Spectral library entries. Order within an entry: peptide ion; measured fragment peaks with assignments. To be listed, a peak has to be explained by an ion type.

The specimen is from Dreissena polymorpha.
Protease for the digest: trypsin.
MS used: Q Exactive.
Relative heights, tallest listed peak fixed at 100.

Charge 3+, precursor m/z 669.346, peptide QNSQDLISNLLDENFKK
893.473 / 100 "y7"
780.387 / 90 "y6"
147.113 / 69 "y1"
1207.627 / 67 "y10"
556.199 / 43 "b5-17"
555.212 / 40 "b5-18"
665.359 / 37 "y5"
686.314 / 32 "b6"
313.115 / 25 "b3-17"
275.207 / 23 "y2"
226.081 / 22 "b2-17"
536.319 / 22 "y4"
Assignment confidence: near certain, 99%

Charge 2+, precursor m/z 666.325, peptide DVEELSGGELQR
746.378 / 100 "y7"
187.108 / 83 "a2"
659.348 / 50 "y6"
215.103 / 48 "b2"
859.464 / 47 "y8"
175.119 / 39 "y1"
259.092 / 33 "internal-EE"
344.145 / 24 "b3"
988.506 / 24 "y9"
473.188 / 18 "b4"
101.071 / 14 "imm. Q"
602.326 / 14 "y5"
1117.554 / 14 "y10"
241.082 / 14 "internal-EE-18"
416.263 / 12 "y3"
173.128 / 11 "internal-LS-28"
201.123 / 11 "internal-LS"
102.055 / 11 "imm. E"
231.097 / 8 "internal-EE-28"
Assignment confidence: near certain, 99%

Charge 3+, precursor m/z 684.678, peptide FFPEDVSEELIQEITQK
342.130 / 100 "internal-PED"
267.149 / 90 "a2"
376.219 / 81 "y3"
746.404 / 80 "y6"
729.381 / 54 "y6-17"
859.490 / 50 "y7"
441.199 / 49 "internal-PEDV"
618.349 / 41 "y5"
489.304 / 37 "y4"
230.114 / 28 "internal-TQ"
227.103 / 27 "internal-PE"
371.193 / 23 "internal-IQE"
258.109 / 23 "internal-QE"
258.145 / 21 "y2-17"
147.113 / 19 "y1"
275.171 / 18 "y2"
972.573 / 18 "y8"
242.150 / 17 "internal-IQ"
728.396 / 17 "y6-18"
295.144 / 16 "b2"
657.273 / 15 "internal-PEDVSE"
199.108 / 15 "internal-PE-28"
346.125 / 14 "internal-SEE"
735.332 / 13 "b6"
1080.454 / 13 "b9"
1317.687 / 12 "y11"
257.161 / 12 "y2-18"
217.082 / 12 "internal-SE"
215.139 / 12 "internal-IT"
528.229 / 10 "internal-PEDVS"
Assignment confidence: near certain, 99%